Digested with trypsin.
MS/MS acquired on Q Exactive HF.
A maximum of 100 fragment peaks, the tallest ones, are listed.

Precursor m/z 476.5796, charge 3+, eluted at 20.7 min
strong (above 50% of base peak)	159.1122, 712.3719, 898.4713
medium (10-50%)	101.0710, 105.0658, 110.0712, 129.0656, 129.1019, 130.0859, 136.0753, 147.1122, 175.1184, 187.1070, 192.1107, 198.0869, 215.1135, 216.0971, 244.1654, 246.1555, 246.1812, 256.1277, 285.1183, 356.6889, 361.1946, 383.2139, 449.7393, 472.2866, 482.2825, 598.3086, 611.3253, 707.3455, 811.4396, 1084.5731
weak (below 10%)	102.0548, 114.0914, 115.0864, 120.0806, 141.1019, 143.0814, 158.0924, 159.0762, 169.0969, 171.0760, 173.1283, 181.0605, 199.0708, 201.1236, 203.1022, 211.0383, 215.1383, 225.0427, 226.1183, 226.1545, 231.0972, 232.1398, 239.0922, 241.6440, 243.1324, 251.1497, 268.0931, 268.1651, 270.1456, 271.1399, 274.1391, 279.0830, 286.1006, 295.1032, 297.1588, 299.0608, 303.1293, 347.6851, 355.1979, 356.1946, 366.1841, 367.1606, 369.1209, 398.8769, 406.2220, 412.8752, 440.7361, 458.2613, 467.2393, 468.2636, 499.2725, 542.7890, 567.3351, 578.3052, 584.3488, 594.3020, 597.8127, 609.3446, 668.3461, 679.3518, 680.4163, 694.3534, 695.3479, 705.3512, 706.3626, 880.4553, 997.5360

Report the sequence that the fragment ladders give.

The 3+ precursor ion, m/z 476.5796, has neutral mass 1426.717 Da.

y ladder, read from the C-terminal end, beginning with water plus a proton (19.018):
y1 175.1184: +156.1006 = R
y2 246.1555: +71.0371 = A
y3 383.2139: +137.0584 = H
y4 482.2825: +99.0686 = V
y5 611.3253: +129.0428 = E
y6 712.3719: +101.0466 = T
y7 811.4396: +99.0677 = V
y8 898.4713: +87.0317 = S
y9 997.5360: +99.0647 = V
y10 1084.5731: +87.0371 = S
Step from the final y ion to the whole peptide (MH+): 343.15 = an open gap

b series read N-terminus first; origin at a proton (1.007):
b? 129.0656: +128.0583 = a gap that may be Q, or A + G (this step gives no order)
b? 216.0971: +87.0315 = S

The complement of y 1084.5731 lies 128.06 from b 216.0971: Q

Together the steps give <gap 128.0583>SQSVSVTEVHAR, with each open stretch written as its mass.

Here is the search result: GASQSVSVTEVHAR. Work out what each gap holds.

GA weighs 128.059, for the gap of 128.0583.
Peptide mass: 1426.716 Da (calculated).

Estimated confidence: very strong
Matched peaks:
a2: 101.0710
imm. E: 102.0548
imm. H: 110.0712
b2: 129.0656
y1-NH3: 158.0924
int. AS: 159.0762
int. SV-CO: 159.1122
int. SV-H2O: 169.0969
int. VT-CO: 173.1283
y1: 175.1184
int. SV: 187.1070
y3²⁺: 192.1107
b3-H2O: 198.0869
int. VT: 201.1236
int. TE-CO: 203.1022
b3: 216.0971
int. TE: 231.0972
y4²⁺: 241.6440
y2: 246.1555
int. SVS-H2O: 256.1277
int. SVS: 274.1391
int. SQS-H2O: 285.1183
y5-H2O²⁺: 297.1588
int. SQS: 303.1293
y6-H2O²⁺: 347.6851
y6²⁺: 356.6889
y3-NH3: 366.1841
y3: 383.2139
y7²⁺: 406.2220
y8-H2O²⁺: 440.7361
y8²⁺: 449.7393
y4: 482.2825
y9²⁺: 499.2725
y10²⁺: 542.7890
y5-NH3: 594.3020
y11-H2O²⁺: 597.8127
y11-NH3²⁺: 598.3086
y5: 611.3253
y6-NH3: 695.3479
y6: 712.3719
y7: 811.4396
y8-H2O: 880.4553
y8: 898.4713
y9: 997.5360
y10: 1084.5731